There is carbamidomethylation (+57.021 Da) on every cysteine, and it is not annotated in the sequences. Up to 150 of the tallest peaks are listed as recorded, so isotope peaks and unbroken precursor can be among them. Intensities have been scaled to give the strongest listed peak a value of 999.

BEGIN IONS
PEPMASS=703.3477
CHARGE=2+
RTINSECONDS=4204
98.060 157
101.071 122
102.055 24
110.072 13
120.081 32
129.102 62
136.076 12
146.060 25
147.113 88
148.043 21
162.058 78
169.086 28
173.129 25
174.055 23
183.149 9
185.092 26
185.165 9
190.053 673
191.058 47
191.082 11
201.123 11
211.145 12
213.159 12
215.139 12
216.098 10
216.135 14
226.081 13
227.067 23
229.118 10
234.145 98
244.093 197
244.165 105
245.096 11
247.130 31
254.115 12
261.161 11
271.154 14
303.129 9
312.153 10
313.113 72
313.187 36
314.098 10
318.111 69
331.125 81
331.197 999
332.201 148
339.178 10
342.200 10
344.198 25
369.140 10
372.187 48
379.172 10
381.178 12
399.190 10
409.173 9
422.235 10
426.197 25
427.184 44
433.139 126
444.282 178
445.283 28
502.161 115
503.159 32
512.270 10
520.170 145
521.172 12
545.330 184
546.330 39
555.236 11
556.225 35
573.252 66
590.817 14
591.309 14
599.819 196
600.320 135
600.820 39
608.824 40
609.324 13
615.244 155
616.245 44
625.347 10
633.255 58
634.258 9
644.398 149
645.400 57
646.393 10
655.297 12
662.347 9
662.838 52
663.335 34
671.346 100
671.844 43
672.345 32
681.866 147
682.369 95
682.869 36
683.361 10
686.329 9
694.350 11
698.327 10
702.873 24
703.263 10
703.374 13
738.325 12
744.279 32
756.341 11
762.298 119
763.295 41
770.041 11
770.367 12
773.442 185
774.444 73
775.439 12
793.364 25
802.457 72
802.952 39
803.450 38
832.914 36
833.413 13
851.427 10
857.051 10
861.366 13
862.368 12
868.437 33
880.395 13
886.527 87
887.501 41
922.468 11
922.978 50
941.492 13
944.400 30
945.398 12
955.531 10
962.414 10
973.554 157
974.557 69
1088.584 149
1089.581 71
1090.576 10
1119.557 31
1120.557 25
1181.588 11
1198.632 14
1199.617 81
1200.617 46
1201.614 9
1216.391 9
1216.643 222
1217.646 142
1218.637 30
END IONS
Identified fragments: 331.197 = y3+, 190.053 = b1+, 1216.643 = y11+, 244.093 = internal-QD, 599.819 = y11-H2O++, 773.442 = y7+, 545.330 = y5+, 444.282 = y4+, 973.554 = y9+, 615.244 = b5-H2O+, 644.398 = y6+, 1088.584 = y10+, 332.201 = y3+ isotope, 520.170 = b4+, 1217.646 = y11+ isotope, 600.320 = y11-H2O++ isotope, 433.139 = b3+, 101.071 = immonium Q, 762.298 = b6+, 502.161 = b4-H2O+, 671.346 = prec-CH4SO++, 234.145 = y2+, 147.113 = y1+, 886.527 = y8+, 331.125 = internal-QDS, 1199.617 = y11-NH3+, 162.058 = a1+, 774.444 = y7+ isotope, 313.113 = internal-QDS-H2O, 1089.581 = y10+ isotope, 318.111 = b2+, 974.557 = y9+ isotope, 129.102 = y1-H2O+, 633.255 = b5+, 645.400 = y6+ isotope, 191.058 = b1+ isotope, 1200.617 = y11-NH3+ isotope, 616.245 = b5-H2O+ isotope, 671.844 = prec-CH4SO++ isotope, 763.295 = b6+ isotope, 608.824 = y11++, 546.330 = y5+ isotope, 600.820 = y11-H2O++ 2nd isotope, 313.187 = y3-H2O+, 744.279 = b6-H2O+, 672.345 = prec-CH4SO++ 2nd isotope, 944.400 = b8-H2O+, 445.283 = y4+ isotope, 185.092 = internal-PS, 173.129 = internal-SL-CO, 102.055 = immonium E, 216.135 = y2-H2O+, 1198.632 = y11-H2O+, 861.366 = b7+, 609.324 = y11++ isotope, 862.368 = b7+ isotope, 215.139 = internal-TL, 521.172 = b4+ isotope, 211.145 = internal-LP, 254.115 = b2-CH4SO+, 945.398 = b8-H2O+ isotope, 201.123 = internal-SL, 245.096 = internal-QD isotope, 216.098 = internal-QD-CO, 342.200 = internal-LEV, 962.414 = b8+, 369.140 = b3-CH4SO+, 229.118 = internal-EV, 1090.576 = y10+ 2nd isotope, 1201.614 = y11-NH3+ 2nd isotope, 183.149 = internal-LP-CO, 634.258 = b5+ isotope
Putative IDs: {"(ac)-M(ox)QDSLEVTLPSK": "99%"}
Mods: acetylation on the N-terminus and oxidation on M1; Calculated monoisotopic mass: 1404.6806 Da; Precursor mass error: +0.1 ppm; Bond coverage: 11 of 11; From protein: Transcription cofactor vestigial-like protein 3 (VGLL3, A8MV65); Protein positions: 51-62; Order not shown by the fragments: none

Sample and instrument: Biological source: Homo sapiens. Experimental condition: strain: U2OS; extract: His10-SUMO-2 conjugate purification (denaturing). The peptides come from proteins digested with trypsin. The method of fragmentation was HCD.